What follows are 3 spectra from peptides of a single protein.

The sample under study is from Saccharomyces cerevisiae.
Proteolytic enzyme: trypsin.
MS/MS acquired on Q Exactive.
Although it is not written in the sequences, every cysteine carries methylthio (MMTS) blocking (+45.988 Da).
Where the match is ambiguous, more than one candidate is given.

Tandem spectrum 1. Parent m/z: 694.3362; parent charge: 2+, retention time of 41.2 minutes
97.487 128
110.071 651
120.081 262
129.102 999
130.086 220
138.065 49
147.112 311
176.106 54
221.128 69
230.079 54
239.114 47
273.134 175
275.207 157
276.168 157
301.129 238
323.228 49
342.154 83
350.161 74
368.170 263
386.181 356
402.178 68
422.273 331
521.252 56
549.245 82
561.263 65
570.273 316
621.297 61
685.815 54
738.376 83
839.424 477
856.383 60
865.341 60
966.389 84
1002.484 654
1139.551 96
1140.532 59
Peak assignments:
147.112 → y1+
275.207 → y2+
422.273 → y3+
738.376 → y6+
839.424 → y7+
1002.484 → y8+
1139.551 → y9+
570.273 → y9++
386.181 → b3+
549.245 → b4+
966.389 → b8+
129.102 → y1-H2O+
130.086 → y1-NH3+
368.170 → b3-H2O+
221.128 → a2+
521.252 → a4+
685.815 → prec-NH3++
230.079 → int. ND
239.114 → int. TH
273.134 → int. HY-CO
276.168 → int. FK
301.129 → int. HY
402.178 → int. THY
110.071 → imm. H
120.081 → imm. F
ID: FTHYTSNDFKK
Posterior probability: 99%
Alternatives: none found

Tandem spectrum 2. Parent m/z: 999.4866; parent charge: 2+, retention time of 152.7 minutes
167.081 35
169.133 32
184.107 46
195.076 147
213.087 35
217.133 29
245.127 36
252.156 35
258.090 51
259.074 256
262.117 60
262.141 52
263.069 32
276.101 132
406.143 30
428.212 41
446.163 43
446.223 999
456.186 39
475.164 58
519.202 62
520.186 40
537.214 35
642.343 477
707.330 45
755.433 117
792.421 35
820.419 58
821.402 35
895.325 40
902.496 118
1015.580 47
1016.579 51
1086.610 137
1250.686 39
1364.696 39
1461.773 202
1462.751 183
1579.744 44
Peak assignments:
262.141 → y2+
446.223 → y4+
642.343 → y6+
755.433 → y7+
902.496 → y8+
1015.580 → y9+
1086.610 → y10+
1364.696 → y12+
1461.773 → y13+
276.101 → b2+
537.214 → b4+
428.212 → y4-H2O+
258.090 → b2-H2O+
259.074 → b2-NH3+
406.143 → b3-NH3+
519.202 → b4-H2O+
520.186 → b4-NH3+
895.325 → b7-NH3+
213.087 → int. PD
262.117 → int. FN
1016.579 → y9+ iso1
ID: QM[Oxidation]FNPDYALFLPVPSDK
Posterior probability: 99%
Alternatives: none found

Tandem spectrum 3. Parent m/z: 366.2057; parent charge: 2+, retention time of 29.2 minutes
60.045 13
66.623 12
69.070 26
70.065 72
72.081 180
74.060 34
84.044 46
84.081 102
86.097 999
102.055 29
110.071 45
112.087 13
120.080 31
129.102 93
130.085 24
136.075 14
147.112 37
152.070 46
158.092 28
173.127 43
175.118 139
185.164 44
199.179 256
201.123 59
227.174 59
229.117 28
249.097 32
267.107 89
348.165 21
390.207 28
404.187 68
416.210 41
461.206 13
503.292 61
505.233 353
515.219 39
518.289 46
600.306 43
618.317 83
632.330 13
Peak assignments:
175.118 → y1+
404.187 → y4+
505.233 → y5+
618.317 → y6+
227.174 → b2+
158.092 → y1-NH3+
600.306 → y6-H2O+
199.179 → a2+
74.060 → imm. T
86.097 → imm. L/I
112.087 → imm. R-NH3
ID: ILTGGDR
Posterior probability: 95%
Alternatives: none found

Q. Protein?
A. E3 ubiquitin-protein ligase TOM1 (TOM1, Q03280).